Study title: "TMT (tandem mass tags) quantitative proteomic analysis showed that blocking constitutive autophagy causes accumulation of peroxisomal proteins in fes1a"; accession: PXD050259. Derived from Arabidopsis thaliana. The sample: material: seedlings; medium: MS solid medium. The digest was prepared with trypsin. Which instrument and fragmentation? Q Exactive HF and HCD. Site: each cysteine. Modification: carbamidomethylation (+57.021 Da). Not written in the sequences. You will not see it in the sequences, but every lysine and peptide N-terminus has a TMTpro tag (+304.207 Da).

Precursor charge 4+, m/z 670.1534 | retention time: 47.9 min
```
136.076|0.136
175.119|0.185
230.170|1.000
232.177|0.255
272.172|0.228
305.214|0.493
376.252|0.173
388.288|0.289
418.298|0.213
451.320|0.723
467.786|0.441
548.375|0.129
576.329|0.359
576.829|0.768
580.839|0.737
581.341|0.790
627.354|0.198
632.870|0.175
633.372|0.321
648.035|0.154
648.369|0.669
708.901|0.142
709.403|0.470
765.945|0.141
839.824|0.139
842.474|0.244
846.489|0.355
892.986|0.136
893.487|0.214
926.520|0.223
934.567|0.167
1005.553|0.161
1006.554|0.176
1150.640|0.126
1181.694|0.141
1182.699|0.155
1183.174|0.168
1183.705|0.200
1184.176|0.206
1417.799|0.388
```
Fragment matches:
y1 451.32
b6 2+ 627.35
cleaved tag 305.21
Proposed peptide: SKEEGNVAEELKK
Probability correct: 0.45
Also possible: AVRYMPTQTISELKK (0.15)
Different peptides fit this precursor.
Neutral mass: 2676.584 Da